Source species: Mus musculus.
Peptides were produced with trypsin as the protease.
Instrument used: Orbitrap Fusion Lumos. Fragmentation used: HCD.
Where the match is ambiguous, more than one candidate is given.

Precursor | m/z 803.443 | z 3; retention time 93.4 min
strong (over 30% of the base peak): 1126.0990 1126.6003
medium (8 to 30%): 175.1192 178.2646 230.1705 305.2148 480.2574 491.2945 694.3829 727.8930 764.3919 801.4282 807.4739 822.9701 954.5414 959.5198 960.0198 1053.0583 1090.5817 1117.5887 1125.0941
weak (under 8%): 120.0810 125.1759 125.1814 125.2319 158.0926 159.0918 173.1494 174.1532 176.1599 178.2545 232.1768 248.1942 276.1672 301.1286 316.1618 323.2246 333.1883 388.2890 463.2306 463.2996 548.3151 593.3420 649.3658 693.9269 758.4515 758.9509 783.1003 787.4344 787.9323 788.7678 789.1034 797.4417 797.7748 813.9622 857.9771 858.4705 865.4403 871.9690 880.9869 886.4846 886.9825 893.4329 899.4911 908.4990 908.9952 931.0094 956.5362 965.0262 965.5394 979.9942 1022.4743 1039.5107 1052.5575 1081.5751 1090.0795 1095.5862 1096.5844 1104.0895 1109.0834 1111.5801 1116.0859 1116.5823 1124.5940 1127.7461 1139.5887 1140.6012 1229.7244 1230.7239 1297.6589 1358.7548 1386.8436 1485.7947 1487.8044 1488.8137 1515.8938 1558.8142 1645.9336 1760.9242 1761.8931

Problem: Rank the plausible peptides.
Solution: (tmtpro)-WGTDEEK(tmtpro)FITIFGTR
Estimated confidence: very strong, 99%
Alternatives: none in contention

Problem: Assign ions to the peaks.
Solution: {"175.1192": "y1", "276.1672": "y2", "333.1883": "y3", "480.2574": "y4", "593.3420": "y5", "694.3829": "y6", "807.4739": "y7", "954.5414": "y8", "1386.8436": "y9", "693.9269": "y9^2", "1515.8938": "y10", "758.4515": "y10^2", "822.9701": "y11^2", "931.0094": "y13^2", "959.5198": "y14^2", "491.2945": "b1", "548.3151": "b2", "649.3658": "b3", "764.3919": "b4", "893.4329": "b5", "1022.4743": "b6", "727.8930": "b7^2", "801.4282": "b8^2", "857.9771": "b9^2", "908.4990": "b10^2", "158.0926": "y1-17", "316.1618": "y3-17", "463.2306": "y4-17", "813.9622": "y11-18^2", "871.9690": "y12-17^2", "899.4911": "b10-18^2", "1109.0834": "b14-17^2", "463.2996": "a1", "865.4403": "a5", "797.4417": "precursor-18^3", "797.7748": "precursor-17^3", "120.0810": "Imm-F", "159.0918": "Imm-W", "305.2148": "whole tag", "908.9952": "b10^2 isotope", "960.0198": "y14^2 isotope"}

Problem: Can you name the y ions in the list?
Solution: y1, y2, y3, y4, y5, y6, y7, y8, y9, y10, y11, y13 and y14.

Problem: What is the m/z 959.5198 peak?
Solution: The ion y14^2 gives the peak at m/z 959.5198; it corresponds to the last 14 residues (GTDEEKFITIFGTR), charge 2+.

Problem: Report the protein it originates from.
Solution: Annexin A5 (Anxa5, P48036), residues 185 to 199.